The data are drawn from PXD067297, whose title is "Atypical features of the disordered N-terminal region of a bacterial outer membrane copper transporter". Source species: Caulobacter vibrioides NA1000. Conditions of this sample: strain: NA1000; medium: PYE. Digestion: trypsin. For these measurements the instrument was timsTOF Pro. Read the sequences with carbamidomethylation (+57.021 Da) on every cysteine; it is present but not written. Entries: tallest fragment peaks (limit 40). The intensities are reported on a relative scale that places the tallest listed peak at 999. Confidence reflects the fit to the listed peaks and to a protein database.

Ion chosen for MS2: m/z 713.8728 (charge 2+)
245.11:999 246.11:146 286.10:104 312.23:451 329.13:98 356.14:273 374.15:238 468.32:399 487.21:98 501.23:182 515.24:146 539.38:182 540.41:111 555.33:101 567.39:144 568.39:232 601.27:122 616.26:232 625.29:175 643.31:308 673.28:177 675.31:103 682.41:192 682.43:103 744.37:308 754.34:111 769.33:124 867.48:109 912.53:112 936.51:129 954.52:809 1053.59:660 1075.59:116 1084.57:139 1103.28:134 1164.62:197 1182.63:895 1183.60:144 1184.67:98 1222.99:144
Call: VVLVGVDGSGAVEPE, probability 99%
Modifications: none
Calculated monoisotopic mass: 1425.7351 Da
Precursor mass error: -2.9 ppm
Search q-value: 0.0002
Species: Caulobacter vibrioides
Precursor neutral mass: 1425.731 Da
Termini: one end was not made by the enzyme
Fragment assignments: 245.11 = y2 +PE | 374.15 = y3 +E | 601.27 = y6 +GAV | 312.23 = b3 +VVL | 468.32 = b5 +VG | 567.39 = b6 +V | 682.41 = b7 +D | 954.52 = b11 | 1053.59 = b12 +V | 1182.63 = b13 +E | 356.14 = y3-H2O | 936.51 = b11-H2O | 1164.62 = b13-H2O